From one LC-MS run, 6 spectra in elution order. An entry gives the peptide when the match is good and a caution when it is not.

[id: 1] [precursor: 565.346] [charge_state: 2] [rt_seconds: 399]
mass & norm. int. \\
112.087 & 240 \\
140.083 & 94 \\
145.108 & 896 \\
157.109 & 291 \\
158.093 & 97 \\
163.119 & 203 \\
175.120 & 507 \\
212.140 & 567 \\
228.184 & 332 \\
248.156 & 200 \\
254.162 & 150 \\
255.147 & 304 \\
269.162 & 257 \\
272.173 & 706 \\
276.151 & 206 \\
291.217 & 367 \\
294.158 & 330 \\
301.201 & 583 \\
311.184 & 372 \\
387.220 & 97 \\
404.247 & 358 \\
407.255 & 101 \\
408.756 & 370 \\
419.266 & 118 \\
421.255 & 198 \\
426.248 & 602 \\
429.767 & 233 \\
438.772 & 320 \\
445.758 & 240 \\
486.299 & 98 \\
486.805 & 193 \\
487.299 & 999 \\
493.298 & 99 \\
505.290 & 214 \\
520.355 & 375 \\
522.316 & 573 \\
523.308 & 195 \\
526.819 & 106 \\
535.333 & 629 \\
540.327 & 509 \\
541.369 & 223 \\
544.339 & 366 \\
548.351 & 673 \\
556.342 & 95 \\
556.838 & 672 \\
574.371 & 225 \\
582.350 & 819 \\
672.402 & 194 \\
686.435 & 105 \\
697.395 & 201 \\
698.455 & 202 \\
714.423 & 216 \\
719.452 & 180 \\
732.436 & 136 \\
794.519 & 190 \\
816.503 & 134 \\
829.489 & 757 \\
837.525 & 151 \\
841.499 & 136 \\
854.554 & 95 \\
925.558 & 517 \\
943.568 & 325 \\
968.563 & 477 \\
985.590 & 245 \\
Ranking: no reliable match

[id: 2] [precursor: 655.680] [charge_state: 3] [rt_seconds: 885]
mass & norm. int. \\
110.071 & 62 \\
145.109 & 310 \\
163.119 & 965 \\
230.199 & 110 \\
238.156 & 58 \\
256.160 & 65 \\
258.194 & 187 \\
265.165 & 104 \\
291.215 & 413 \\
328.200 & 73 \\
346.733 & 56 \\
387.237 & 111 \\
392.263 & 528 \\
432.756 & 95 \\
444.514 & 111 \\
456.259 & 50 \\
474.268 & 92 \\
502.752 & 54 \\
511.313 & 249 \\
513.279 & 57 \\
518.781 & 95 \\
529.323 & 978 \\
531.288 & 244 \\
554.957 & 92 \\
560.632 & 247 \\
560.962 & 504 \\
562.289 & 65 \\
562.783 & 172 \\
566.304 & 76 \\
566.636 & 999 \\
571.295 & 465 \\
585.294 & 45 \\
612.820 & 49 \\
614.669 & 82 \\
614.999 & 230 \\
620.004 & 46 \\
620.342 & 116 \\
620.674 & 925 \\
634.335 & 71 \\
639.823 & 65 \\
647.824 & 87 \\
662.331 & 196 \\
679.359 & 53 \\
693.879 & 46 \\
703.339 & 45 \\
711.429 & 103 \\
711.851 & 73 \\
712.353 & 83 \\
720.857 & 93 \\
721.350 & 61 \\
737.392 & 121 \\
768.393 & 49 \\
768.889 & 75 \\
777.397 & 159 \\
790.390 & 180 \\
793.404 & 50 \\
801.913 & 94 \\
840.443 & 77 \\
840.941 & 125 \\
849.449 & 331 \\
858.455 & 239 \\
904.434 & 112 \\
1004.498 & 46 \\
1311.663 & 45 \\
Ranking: no reliable match

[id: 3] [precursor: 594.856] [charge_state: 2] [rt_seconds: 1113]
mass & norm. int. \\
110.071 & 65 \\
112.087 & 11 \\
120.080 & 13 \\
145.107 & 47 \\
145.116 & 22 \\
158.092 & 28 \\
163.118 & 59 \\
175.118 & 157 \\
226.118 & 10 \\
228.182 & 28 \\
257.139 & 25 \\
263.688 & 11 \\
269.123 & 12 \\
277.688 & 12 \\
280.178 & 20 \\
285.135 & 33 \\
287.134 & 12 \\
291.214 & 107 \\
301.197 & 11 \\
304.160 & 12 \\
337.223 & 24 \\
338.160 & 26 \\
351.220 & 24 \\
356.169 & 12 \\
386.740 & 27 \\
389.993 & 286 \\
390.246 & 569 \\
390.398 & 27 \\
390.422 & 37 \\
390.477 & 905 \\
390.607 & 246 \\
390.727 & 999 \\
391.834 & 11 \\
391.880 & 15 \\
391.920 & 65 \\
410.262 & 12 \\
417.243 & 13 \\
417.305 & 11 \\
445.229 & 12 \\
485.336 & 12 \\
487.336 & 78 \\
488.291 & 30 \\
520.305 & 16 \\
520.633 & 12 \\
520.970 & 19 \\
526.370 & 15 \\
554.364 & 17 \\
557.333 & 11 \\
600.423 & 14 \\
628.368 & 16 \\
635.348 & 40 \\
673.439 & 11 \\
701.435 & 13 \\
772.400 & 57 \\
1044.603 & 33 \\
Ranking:
1. (+144.10)-K(+144.10)HFALER, probability 0.90
Backbone bonds with an ion: 6 of 6 | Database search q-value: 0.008 | Order taken from the database: none
Fragment annotation:
- y1, 175.118
- y2, 304.160
- y3, 417.243
- y4, 488.291
- y5, 635.348
- y6, 772.400
- b1, 417.305
- b2, 554.364
- b3, 701.435
- b4++, 386.740
- y1-NH3, 158.092
- y2-NH3, 287.134
- a2, 526.370
- a3, 673.439
- imm H, 110.071
- imm R-NH3, 112.087
- imm F, 120.080
- whole tag, 145.107

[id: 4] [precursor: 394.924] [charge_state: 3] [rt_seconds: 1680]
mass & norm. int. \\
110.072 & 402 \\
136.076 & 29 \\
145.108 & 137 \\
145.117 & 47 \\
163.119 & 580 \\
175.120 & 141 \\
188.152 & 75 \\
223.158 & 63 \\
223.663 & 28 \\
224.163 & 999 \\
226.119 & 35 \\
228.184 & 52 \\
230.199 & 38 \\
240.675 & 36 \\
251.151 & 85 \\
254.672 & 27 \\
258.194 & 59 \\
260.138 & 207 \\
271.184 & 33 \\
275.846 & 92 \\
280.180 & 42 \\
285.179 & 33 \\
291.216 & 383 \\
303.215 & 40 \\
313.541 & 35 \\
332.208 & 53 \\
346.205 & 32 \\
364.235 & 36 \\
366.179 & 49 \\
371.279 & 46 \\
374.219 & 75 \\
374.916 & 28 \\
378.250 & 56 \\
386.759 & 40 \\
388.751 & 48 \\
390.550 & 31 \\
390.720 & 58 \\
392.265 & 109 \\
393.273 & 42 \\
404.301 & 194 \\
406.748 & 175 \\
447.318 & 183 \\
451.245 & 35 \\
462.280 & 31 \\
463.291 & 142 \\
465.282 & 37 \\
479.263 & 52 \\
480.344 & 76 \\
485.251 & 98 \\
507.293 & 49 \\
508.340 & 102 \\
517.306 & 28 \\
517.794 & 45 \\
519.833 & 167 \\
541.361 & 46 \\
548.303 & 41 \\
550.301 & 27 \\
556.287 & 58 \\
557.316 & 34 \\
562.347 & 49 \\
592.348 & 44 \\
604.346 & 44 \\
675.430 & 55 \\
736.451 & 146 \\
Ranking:
1. (+144.10)-LLHIDK(+144.10)R, probability 0.80
2. (+144.10)-LIHRDLK(+144.10), probability 0.10
Fragment annotation under the best match:
- y1, 175.120
- y2, 447.318
- y2++, 224.163
- y3, 562.347
- y4, 675.430
- y5++, 406.748
- y6++, 463.291
- b1, 258.194
- b2, 371.279
- b3, 508.340
- b3++, 254.672
- b5, 736.451
- a1, 230.199
- a3, 480.344
- int(LH-CO), 223.158
- int(LH), 251.151
- int(LHI), 364.235
- int(HID), 366.179
- int(LHID), 479.263
- imm H, 110.072
- whole tag, 145.108

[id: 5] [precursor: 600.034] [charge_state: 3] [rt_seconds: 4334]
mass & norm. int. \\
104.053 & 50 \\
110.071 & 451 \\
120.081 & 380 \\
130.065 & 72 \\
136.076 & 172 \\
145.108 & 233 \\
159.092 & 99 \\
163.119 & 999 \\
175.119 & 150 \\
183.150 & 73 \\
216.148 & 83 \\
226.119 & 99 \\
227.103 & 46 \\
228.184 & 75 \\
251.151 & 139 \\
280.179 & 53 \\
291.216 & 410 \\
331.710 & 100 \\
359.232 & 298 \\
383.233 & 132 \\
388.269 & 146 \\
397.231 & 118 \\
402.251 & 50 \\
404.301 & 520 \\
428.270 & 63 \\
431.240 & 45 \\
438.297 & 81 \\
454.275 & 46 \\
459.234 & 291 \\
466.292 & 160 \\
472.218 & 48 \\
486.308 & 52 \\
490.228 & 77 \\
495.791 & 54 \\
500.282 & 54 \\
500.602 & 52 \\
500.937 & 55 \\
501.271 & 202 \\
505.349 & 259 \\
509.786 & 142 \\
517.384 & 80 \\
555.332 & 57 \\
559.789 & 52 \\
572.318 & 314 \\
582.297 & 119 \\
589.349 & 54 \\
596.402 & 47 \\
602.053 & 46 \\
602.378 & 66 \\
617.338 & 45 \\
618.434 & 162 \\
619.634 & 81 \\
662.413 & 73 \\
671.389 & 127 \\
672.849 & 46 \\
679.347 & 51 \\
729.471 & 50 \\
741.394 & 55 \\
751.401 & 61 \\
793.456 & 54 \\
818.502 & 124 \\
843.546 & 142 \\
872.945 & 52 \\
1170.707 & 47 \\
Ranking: unknown

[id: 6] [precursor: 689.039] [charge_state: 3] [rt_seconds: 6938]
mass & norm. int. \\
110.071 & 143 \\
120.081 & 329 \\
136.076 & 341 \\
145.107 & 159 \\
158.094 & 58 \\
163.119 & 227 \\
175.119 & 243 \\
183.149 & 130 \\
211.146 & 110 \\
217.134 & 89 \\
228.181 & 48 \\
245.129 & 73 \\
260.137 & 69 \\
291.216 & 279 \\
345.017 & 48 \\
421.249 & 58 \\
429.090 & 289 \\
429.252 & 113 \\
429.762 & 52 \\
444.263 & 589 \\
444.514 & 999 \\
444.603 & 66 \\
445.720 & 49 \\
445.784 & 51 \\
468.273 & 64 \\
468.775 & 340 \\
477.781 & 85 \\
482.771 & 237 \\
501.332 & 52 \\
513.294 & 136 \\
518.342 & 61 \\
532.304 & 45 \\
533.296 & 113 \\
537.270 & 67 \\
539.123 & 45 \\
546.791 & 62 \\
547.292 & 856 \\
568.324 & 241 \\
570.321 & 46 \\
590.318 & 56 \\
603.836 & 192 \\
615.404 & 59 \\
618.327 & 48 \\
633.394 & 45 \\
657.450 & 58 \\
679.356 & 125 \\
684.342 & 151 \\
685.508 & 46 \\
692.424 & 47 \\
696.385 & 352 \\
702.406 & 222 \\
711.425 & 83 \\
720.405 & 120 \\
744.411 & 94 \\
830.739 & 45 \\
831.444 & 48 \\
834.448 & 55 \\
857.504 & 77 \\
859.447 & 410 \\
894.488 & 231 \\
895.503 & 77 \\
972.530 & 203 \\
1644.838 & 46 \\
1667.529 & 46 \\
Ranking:
1. (+144.10)-DK(+144.10)TSPFELYQFFVR, probability 0.99
Backbone bonds with an ion: 9 of 13 | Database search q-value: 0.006 | Order taken from the database: K2-S4, P5-F6, F12-V13
Fragment annotation:
- y1, 175.119
- y3, 421.249
- y4, 568.324
- y5, 696.385
- y6, 859.447
- y7, 972.530
- b1, 260.137
- b4, 720.405
- b6++, 482.771
- b7++, 547.292
- b8++, 603.836
- b11, 1644.838
- y1-NH3, 158.094
- y5-NH3, 679.356
- y13-H2O++, 894.488
- b4-H2O, 702.406
- a4, 692.424
- int(PF-CO), 217.134
- int(PF), 245.129
- imm F, 120.081
- imm Y, 136.076
- whole tag, 145.107

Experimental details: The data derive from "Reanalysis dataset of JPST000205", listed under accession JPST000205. Organism(s): Homo sapiens. Proteins were subjected to digestion with trypsin. Instrument = LTQ Orbitrap Velos.